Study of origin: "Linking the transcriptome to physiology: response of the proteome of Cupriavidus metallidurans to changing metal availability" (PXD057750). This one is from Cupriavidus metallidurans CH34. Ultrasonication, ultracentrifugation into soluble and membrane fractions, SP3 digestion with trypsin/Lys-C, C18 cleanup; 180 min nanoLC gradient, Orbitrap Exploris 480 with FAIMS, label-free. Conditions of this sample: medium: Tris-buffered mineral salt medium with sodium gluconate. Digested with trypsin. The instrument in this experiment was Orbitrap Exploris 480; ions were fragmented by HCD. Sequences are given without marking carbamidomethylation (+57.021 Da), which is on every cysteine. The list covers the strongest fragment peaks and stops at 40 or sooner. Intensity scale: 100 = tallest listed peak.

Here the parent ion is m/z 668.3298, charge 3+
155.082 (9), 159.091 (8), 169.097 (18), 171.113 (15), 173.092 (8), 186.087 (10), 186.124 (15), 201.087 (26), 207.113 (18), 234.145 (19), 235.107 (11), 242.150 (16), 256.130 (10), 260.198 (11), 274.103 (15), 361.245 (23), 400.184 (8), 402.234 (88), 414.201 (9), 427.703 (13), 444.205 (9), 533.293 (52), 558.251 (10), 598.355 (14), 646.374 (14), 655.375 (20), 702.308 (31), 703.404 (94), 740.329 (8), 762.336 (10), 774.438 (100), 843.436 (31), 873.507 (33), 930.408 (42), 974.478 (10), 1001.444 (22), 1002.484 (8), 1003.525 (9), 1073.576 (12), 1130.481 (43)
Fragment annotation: 260.198 = y2 | 361.245 = y3 | 533.293 = y5 | 646.374 = y6 | 703.404 = y7 | 774.438 = y8 | 873.507 = y9 | 1073.576 = y11 | 186.124 = b2 | 558.251 = b6 | 702.308 = b8 | 400.184 = b9 2+ | 930.408 = b10 | 1001.444 = b11 | 1130.481 = b12 | 169.097 = b2-NH3 | 235.107 = b5-H2O 2+ | 155.082 = GP internal | 171.113 = VA internal | 173.092 = AE-CO internal | 201.087 = AE internal | 242.150 = AGI internal | 274.103 = DAS internal
Likeliest peptide: GKGEDASGPMAEVAGIGDTLK
Confidence in the match: very strong, 99%
Could also be: none close
Formula: C83H139N23O32S
Calculated mass: 2001.9677 Da
Precursor error: -0.1 ppm
Backbone bonds with an ion: 13 of 20
Protein match: Serine--tRNA ligase (serS, Q1LQJ5)
Protein's organism: Cupriavidus metallidurans
Order not shown by the fragments: G1-K2, G3-A6, S7-G8, G17-D18, L20-K21